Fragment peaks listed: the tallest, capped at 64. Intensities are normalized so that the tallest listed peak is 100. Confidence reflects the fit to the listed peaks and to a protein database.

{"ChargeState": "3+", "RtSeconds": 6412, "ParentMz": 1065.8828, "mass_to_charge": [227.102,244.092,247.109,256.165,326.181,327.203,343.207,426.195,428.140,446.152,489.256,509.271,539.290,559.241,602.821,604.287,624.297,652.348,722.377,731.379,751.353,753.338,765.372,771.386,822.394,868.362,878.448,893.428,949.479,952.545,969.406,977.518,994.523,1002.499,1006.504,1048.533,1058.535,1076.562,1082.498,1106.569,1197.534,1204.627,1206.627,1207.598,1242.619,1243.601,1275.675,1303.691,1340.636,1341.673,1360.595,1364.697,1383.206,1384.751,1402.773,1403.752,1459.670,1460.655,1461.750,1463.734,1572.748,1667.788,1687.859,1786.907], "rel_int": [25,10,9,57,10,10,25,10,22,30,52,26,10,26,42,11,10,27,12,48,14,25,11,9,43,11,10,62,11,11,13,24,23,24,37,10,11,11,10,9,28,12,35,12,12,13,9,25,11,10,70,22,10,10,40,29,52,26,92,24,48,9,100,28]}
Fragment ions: no assignments
Match: unidentified

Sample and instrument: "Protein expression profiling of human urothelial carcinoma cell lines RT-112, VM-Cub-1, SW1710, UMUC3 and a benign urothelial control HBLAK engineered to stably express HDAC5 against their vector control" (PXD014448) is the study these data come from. Sample origin: Homo sapiens. Recorded for this sample: strain: SW1710; material: cultured cells; genotype: HDAC5 overexpression (lentiviral); health: urothelial carcinoma; medium: DMEM GlutaMAX with 10% fetal calf serum. Digest: trypsin. Fragment spectra were generated by HCD and measured on Q Exactive.